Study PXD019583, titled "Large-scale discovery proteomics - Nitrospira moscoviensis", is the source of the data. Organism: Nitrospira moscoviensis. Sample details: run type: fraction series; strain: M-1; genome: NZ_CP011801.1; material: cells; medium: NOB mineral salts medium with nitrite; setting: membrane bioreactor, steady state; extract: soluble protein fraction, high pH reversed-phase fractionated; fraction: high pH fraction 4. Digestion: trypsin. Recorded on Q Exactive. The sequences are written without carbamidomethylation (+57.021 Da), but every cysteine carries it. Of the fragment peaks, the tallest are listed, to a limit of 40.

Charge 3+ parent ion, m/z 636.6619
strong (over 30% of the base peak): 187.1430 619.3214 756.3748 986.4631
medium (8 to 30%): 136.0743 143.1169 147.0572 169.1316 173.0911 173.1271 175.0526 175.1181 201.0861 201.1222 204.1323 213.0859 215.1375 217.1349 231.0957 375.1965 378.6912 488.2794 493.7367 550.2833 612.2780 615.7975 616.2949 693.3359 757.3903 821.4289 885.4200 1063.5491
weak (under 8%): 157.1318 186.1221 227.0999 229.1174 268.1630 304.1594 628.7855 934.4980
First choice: TLAETETVEIKPGMGFGK [0.90]
Mods: none | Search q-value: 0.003 | From protein: Uncharacterized protein (NITMOv2_2938, A0A0K2GEG3) | Taxon: Nitrospira moscoviensis
Assignments:
204.1323: y2
693.3359: y7
821.4289: y8
934.4980: y9
1063.5491: y10
215.1375: b2
186.1221: y2-H2O
268.1630: b3-H2O
187.1430: a2